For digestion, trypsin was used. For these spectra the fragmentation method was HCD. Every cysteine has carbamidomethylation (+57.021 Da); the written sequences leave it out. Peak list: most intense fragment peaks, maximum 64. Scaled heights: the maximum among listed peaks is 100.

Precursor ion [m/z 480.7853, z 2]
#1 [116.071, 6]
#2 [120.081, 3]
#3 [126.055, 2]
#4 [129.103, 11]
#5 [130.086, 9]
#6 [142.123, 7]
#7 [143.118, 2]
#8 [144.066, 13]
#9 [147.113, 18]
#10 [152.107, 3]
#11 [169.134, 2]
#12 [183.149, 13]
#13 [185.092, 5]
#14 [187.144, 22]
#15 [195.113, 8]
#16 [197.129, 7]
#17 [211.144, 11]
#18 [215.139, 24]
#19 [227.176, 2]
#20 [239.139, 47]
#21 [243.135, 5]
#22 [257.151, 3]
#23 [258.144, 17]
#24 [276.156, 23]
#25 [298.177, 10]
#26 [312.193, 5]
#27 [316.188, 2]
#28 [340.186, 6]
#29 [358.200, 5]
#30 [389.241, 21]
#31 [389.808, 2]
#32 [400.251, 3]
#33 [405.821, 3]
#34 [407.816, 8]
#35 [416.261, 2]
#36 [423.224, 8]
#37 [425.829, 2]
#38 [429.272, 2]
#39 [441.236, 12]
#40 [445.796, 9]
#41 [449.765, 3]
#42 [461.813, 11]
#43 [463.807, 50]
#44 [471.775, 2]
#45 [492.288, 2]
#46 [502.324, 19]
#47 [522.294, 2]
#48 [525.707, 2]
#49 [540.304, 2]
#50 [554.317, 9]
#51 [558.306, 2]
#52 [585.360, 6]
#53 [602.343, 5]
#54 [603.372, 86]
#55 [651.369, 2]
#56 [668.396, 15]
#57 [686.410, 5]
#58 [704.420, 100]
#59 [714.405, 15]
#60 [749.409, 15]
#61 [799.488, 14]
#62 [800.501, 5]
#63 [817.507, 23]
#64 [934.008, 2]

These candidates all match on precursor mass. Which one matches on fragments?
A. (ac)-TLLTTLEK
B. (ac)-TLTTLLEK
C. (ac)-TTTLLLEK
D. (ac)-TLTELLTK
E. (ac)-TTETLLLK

(B)
Matching the b and y ions to the spectrum gives 7 for A, 10 for B, 6 for C, 7 for D and 3 for E.

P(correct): 0.99
Fragment annotation:
y1 +K: 147.113
y2 +E: 276.156
y3 +L: 389.241
y4 +L: 502.324
y5 +T: 603.372
y6 +T: 704.420
y7 +L: 817.507
b1 +(ac)-T: 144.066
b2 +L: 257.151
b3 +T: 358.200
y1-H2O: 129.103
y1-NH3: 130.086
y2-H2O: 258.144
y5-H2O: 585.360
y6-H2O: 686.410
y7-H2O: 799.488
y7-H2O^2+: 400.251
b2-H2O: 239.139
b3-H2O: 340.186
b4-H2O: 441.236
b5-H2O: 554.317
a1: 116.071
p-H2O^2+: 471.775
internal LT-CO: 187.144
internal LT-H2O: 197.129
internal LT: 215.139
internal LL: 227.176
internal LE: 243.135
internal LTT-H2O: 298.177
internal LTT: 316.188
internal LTTL: 429.272